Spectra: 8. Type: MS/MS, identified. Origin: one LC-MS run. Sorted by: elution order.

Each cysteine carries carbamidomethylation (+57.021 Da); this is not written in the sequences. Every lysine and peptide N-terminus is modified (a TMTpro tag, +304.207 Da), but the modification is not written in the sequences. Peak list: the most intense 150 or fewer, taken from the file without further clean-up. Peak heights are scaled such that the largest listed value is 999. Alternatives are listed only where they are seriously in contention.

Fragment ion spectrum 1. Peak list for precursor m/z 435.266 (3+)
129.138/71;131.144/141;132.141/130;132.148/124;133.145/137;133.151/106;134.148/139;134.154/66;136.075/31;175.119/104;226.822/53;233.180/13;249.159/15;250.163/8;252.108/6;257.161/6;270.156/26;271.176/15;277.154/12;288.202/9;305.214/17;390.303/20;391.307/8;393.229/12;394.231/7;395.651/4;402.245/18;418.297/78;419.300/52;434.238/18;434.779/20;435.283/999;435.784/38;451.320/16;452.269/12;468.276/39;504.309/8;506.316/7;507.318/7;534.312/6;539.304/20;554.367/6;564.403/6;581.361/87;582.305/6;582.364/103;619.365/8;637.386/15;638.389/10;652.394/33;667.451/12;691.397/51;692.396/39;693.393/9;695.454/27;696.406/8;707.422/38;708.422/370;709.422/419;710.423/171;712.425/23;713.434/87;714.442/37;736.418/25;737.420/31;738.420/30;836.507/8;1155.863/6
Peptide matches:
  YIALHNIR (almost certain, 99%)
Labelled peaks: 131.144 tag reporter, 134.148 tag reporter, 133.145 tag reporter, 132.141 tag reporter, 132.148 tag reporter, 133.151 tag reporter, 175.119 y1, 581.361 b2, 129.138 tag reporter, 134.154 tag reporter, 468.276 b1, 652.394 b3, 136.075 Imm-Y, 270.156 y4^2, 539.304 y4, 402.245 y3, 305.214 tag ion, 271.176 y2-NH3, 288.202 y2, 836.507 y7

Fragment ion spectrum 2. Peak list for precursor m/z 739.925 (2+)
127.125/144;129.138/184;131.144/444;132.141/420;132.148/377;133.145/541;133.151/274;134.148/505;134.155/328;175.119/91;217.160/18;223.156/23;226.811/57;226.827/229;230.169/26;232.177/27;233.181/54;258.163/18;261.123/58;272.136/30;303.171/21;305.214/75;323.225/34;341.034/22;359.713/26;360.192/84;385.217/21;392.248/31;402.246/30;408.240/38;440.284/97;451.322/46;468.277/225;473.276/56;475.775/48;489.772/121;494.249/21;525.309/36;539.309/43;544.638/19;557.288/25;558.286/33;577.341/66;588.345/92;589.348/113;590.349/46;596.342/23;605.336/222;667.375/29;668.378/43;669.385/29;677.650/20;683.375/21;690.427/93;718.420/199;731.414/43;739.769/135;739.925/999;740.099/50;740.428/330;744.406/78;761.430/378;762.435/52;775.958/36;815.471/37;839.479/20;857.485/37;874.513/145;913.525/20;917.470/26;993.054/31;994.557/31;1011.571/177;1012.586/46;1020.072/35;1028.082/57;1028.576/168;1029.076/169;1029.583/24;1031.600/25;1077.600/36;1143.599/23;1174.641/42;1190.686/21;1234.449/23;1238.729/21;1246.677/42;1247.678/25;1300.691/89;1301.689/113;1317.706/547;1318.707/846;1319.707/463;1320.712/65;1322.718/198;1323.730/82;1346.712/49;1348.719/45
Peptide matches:
  YHLPYVLNR (almost certain, 99%)
Labelled peaks: 739.925 precursor^2, 133.145 tag reporter, 134.148 tag reporter, 131.144 tag reporter, 132.141 tag reporter, 761.430 y6, 132.148 tag reporter, 740.428 precursor^2+i, 134.155 tag reporter, 133.151 tag reporter, 468.277 b1, 605.336 b2, 718.420 b3, 129.138 tag reporter, 1011.571 y8, 874.513 y7, 127.125 tag reporter, 489.772 b5^2, 440.284 a1, 690.427 a3, 175.119 y1, 360.192 PYV internal, 744.406 y6-NH3, 305.214 tag ion, 577.341 a2, 473.276 LPYV internal, 762.435 y6+i, 539.309 b6^2, 731.414 precursor-NH3^2, 408.240 b4^2, 857.485 y7-NH3, 815.471 b4, 1077.600 b6, 272.136 y2-NH3, 402.246 y3, 385.217 y3-NH3, 1190.686 b7

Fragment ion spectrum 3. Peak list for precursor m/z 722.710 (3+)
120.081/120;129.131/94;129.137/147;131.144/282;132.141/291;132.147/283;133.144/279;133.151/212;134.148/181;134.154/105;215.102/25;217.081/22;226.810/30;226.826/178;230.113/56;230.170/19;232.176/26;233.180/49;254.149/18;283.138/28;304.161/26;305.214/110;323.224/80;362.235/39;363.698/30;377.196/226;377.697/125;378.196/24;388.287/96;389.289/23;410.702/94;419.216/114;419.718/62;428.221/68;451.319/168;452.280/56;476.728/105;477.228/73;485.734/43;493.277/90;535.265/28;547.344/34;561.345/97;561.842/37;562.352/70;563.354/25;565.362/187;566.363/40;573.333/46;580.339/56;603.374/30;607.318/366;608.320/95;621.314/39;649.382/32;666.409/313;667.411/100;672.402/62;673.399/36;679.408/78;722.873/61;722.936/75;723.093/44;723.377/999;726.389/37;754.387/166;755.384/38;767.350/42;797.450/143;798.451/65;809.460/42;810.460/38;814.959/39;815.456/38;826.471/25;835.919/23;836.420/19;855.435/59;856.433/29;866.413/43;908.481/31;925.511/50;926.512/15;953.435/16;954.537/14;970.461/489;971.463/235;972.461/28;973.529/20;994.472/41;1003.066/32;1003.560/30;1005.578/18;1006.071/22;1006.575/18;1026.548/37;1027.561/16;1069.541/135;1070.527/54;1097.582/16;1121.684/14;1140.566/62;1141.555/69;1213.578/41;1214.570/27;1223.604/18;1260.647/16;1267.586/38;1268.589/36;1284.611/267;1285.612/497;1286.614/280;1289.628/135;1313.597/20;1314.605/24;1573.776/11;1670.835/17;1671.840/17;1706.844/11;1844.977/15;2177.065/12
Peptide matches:
  GMNFTDVATQMTNK (almost certain, 99%)
Labelled peaks: 970.461 b6, 607.318 b3, 666.409 y3, 132.141 tag reporter, 132.147 tag reporter, 131.144 tag reporter, 133.144 tag reporter, 971.463 b6+i, 133.151 tag reporter, 565.362 y2, 134.148 tag reporter, 451.319 y1, 754.387 b4, 129.137 tag reporter, 797.450 y4, 120.081 Imm-F, 305.214 tag ion, 134.154 tag reporter, 667.411 y3+i, 608.320 b3+i, 129.131 tag reporter, 493.277 b2, 798.451 y4+i, 1140.566 b8, 855.435 b5, 230.113 TQ internal, 925.511 y5, 566.363 y2+i, 362.235 b1, 755.384 b4+i, 726.389 a4, 1026.548 y6, 649.382 y3-NH3, 908.481 y5-NH3, 856.433 b5+i, 972.461 b6+2i, 215.102 DV internal, 217.081 TD internal, 1223.604 b9-H2O, 953.435 b6-NH3, 926.512 y5+i
Apparently also in the isolation window: FQVFGADAMR, 2+, precursor 723.38. Ions: 377.196 y3, 580.339 b2, 679.408 b3, 767.350 y7, 826.471 b4, 866.413 y8, 954.537 b6, 994.472 y9

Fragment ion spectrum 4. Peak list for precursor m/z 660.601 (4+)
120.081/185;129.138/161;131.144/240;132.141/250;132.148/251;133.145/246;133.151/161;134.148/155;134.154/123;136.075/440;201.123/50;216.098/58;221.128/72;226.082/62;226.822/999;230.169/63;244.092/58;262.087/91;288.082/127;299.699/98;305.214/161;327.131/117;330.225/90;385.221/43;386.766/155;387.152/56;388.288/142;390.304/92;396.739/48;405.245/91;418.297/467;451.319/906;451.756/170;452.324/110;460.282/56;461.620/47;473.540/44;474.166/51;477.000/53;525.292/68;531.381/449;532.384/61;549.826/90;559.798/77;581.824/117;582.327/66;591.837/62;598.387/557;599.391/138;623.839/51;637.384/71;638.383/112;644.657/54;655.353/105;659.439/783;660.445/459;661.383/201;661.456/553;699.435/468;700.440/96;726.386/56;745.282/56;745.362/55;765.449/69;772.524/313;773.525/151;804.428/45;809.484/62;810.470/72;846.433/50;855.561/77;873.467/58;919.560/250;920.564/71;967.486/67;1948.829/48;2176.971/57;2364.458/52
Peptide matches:
  LIQLM(+15.99)NETVDGDYQTFK (highly likely, 90%)
Labelled peaks: 451.319 y1, 598.387 y2, 699.435 y3, 418.297 b1, 531.381 b2, 136.075 Imm-Y, 772.524 b4, 132.148 tag reporter, 132.141 tag reporter, 919.560 b5, 133.145 tag reporter, 131.144 tag reporter, 120.081 Imm-F, 129.138 tag reporter, 305.214 tag ion, 133.151 tag reporter, 134.148 tag reporter, 773.525 b4+i, 599.391 y2+i, 288.082 DGD internal, 134.154 tag reporter, 452.324 y1+i, 299.699 y2^2, 700.440 y3+i, 390.304 a1, 405.245 y4-H2O^2, 262.087 M(+15.99)N internal, 855.561 b5-CH4SO, 810.470 y4-NH3, 920.564 b5+i, 809.484 y4-H2O, 226.082 NE-H2O internal, 532.384 b2+i, 244.092 NE internal, 216.098 NE-CO internal, 387.152 VDGD internal, 201.123 TV internal

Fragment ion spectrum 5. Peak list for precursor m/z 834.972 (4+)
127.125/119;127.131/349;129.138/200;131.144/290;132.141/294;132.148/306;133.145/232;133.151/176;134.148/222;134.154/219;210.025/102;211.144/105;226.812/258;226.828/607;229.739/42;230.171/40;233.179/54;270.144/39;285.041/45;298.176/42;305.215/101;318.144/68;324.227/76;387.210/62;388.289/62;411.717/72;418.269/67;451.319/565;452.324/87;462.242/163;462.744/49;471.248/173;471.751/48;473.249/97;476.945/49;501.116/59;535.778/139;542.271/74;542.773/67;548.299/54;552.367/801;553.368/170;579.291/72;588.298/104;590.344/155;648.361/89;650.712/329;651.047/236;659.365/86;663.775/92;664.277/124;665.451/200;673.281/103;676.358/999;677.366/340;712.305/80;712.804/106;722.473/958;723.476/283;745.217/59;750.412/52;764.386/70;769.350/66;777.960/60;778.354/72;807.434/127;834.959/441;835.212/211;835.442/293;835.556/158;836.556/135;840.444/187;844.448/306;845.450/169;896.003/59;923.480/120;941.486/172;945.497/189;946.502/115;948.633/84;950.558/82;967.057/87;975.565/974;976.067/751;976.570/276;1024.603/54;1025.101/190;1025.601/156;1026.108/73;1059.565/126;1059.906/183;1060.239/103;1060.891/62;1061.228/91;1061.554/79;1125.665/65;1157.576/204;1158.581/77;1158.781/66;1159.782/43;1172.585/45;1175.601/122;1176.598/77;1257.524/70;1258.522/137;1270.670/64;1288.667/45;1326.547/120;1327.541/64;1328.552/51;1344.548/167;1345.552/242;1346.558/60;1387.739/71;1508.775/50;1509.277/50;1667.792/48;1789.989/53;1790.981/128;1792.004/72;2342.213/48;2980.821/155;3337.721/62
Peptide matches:
  DGISYTFSIVPNALGKDDEVRK (highly likely, 90%)
Labelled peaks: 975.565 y12^2, 976.067 y12^2+i, 451.319 y1, 127.131 tag reporter, 650.712 y12^3, 132.148 tag reporter, 132.141 tag reporter, 131.144 tag reporter, 976.570 y12^2+2i, 651.047 y12^3+i, 133.145 tag reporter, 134.148 tag reporter, 134.154 tag reporter, 1157.576 b8-H2O, 129.138 tag reporter, 1025.101 y13^2, 840.444 b5, 133.151 tag reporter, 941.486 b6, 1025.601 y13^2+i, 590.344 b3, 1175.601 b8, 923.480 b6-H2O, 127.125 tag reporter, 305.215 tag ion, 967.057 y12-NH3^2, 452.324 y1+i, 659.365 b4-H2O, 950.558 y5, 1176.598 b8+i, 1158.581 b8-H2O+i, 1026.108 y13^2+2i, 1387.739 b10, 418.269 y4^2, 1270.670 b9-H2O, 777.960 y8^2, 1288.667 b9

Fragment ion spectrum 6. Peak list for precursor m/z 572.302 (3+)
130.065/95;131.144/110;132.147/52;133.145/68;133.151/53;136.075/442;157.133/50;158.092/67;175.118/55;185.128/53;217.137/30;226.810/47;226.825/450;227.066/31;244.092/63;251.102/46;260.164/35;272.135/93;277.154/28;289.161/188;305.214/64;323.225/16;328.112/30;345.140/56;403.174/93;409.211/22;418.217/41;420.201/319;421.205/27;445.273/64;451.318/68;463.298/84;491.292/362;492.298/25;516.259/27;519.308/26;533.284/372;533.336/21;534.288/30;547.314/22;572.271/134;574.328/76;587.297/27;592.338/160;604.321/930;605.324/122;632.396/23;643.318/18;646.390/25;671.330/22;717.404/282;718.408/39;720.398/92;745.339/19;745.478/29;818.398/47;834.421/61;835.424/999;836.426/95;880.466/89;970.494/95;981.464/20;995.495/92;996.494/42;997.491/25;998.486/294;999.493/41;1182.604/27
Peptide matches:
  WTQDYIAIMGGR (almost certain, 99%)
Labelled peaks: 835.424 b4, 604.321 y6, 136.075 Imm-Y, 533.284 y5, 491.292 b1, 420.201 y4, 998.486 b5, 717.404 y7, 289.161 y3, 592.338 b2, 605.324 y6+i, 131.144 tag reporter, 970.494 a5, 836.426 b4+i, 272.135 y3-NH3, 403.174 y4-NH3, 995.495 y9, 720.398 b3, 880.466 y8, 463.298 a1, 574.328 b2-H2O, 133.145 tag reporter, 158.092 y1-NH3, 305.214 tag ion, 244.092 QD internal, 345.140 TQD internal, 175.118 y1, 185.128 IA internal, 133.151 tag reporter, 132.147 tag reporter, 157.133 IA-CO internal, 818.398 b4-NH3, 996.494 y9+i, 999.493 b5+i, 718.408 y7+i, 534.288 y5+i, 277.154 YI internal, 587.297 y6-NH3, 516.259 y5-NH3, 1182.604 b7, 421.205 y4+i, 997.491 y9+2i, 492.298 b1+i, 981.464 b5-NH3

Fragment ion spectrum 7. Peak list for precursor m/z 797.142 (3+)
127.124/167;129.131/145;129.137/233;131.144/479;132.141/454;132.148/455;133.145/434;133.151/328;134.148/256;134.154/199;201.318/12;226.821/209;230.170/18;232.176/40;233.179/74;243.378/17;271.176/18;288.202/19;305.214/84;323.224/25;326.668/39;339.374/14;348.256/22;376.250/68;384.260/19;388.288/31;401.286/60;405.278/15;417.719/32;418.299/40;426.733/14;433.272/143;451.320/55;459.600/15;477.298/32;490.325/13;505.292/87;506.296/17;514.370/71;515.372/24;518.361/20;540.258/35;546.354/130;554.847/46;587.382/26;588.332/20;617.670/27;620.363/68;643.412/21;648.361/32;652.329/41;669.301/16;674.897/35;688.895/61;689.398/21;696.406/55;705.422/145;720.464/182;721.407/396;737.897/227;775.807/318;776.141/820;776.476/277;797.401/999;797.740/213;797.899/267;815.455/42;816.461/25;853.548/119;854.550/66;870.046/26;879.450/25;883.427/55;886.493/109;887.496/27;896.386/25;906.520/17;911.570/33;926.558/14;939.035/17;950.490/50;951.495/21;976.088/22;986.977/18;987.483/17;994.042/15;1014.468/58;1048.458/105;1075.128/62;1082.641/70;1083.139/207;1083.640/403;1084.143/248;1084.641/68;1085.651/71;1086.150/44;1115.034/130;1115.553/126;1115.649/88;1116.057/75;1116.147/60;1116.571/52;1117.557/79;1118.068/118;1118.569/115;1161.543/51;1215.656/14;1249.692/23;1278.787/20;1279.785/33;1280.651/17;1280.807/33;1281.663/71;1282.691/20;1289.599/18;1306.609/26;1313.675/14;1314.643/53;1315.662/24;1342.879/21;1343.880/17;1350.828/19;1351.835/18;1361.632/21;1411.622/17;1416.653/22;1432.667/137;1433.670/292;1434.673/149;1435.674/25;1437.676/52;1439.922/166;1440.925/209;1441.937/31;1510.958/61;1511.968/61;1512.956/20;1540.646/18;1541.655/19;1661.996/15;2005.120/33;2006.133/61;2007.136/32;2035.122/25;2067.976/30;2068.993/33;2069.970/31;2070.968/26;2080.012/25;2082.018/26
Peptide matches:
  AEM(+15.99)NIAPGKPLELLLR (highly likely, 90%)
Labelled peaks: 776.141 precursor-CH4SO^3+i, 131.144 tag reporter, 132.148 tag reporter, 132.141 tag reporter, 133.145 tag reporter, 133.151 tag reporter, 775.807 precursor-CH4SO^3, 776.476 precursor-CH4SO^3+2i, 134.148 tag reporter, 129.137 tag reporter, 1440.925 y10+i, 134.154 tag reporter, 720.464 y10^2, 127.124 tag reporter, 1439.922 y10, 129.131 tag reporter, 853.548 y7, 886.493 b6-CH4SO, 505.292 b2, 305.214 tag ion, 514.370 y4, 376.250 b1, 854.550 y7+i, 1511.968 y11+i, 1510.958 y11, 401.286 y3, 950.490 b6, 815.455 b5-CH4SO, 652.329 b3, 477.298 a2, 1441.937 y10+2i, 887.496 b6-CH4SO+i, 816.461 b5-CH4SO+i, 879.450 b5, 515.372 y4+i, 348.256 a1, 643.412 y5, 951.495 b6+i, 1342.879 y9, 588.332 b3-CH4SO, 288.202 y2, 384.260 y3-NH3, 271.176 y2-NH3, 1343.880 y9+i, 506.296 b2+i

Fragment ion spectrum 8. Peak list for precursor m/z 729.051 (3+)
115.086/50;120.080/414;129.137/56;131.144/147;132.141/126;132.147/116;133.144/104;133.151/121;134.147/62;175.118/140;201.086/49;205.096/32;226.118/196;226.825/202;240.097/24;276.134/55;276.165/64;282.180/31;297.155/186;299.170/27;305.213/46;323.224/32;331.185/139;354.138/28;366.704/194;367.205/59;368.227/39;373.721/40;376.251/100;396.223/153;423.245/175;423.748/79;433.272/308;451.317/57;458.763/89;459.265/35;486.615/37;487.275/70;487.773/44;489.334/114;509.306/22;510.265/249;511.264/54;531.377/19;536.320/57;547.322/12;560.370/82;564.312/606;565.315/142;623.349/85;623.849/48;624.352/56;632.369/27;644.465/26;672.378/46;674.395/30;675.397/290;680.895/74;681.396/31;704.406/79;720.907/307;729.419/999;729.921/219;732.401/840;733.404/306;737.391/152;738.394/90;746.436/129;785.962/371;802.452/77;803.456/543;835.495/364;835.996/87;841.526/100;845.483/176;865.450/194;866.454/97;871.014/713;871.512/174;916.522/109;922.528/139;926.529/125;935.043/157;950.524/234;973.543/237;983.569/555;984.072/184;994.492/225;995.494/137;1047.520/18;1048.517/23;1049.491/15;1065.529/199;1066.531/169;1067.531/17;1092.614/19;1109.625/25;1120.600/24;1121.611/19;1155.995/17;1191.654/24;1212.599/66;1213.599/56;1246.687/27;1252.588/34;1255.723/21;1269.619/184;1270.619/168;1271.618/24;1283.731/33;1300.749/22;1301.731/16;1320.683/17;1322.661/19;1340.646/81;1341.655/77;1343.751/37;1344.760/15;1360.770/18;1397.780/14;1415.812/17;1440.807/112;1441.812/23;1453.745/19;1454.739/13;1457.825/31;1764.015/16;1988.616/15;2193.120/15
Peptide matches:
  QMPALAGFAEQNISFTR (almost certain, 99%)
Labelled peaks: 732.401 b4, 564.312 b2, 120.080 Imm-F, 433.272 b1, 733.404 b4+i, 510.265 y4, 973.543 b7, 994.492 y8, 1065.529 y9, 865.450 y7, 1269.619 y11, 845.483 b5, 1066.531 y9+i, 1270.619 y11+i, 737.391 y6, 131.144 tag reporter, 565.315 b2+i, 175.118 y1, 995.494 y8+i, 132.141 tag reporter, 133.151 tag reporter, 132.147 tag reporter, 916.522 b6, 133.144 tag reporter, 866.454 y7+i, 738.394 y6+i, 623.349 y5, 1340.646 y12, 704.406 a4, 1341.655 y12+i, 1212.599 y10, 276.165 y2, 134.147 tag reporter, 536.320 a2, 1213.599 y10+i, 129.137 tag reporter, 624.352 y5+i, 276.134 AGF internal, 511.264 y4+i, 305.213 tag ion, 1252.588 y11-NH3, 282.180 PAL internal, 1191.654 b9, 1271.618 y11+2i, 1048.517 y9-H2O+i, 1453.745 y13, 1047.520 y9-H2O, 1067.531 y9+2i, 1320.683 b10, 1454.739 y13+i
Apparently also in the isolation window: ALADAGFPQAVIPPHERPFIPVLR, 4+, precursor 729.67. Ions: 489.334 b2, 560.370 b3, 675.397 b4, 746.436 b5, 803.456 b6, 841.526 y7, 950.524 b7, 1457.825 y12

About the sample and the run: Proteins were cut into peptides with trypsin. Tandem mass spectra were obtained on Orbitrap Fusion Lumos.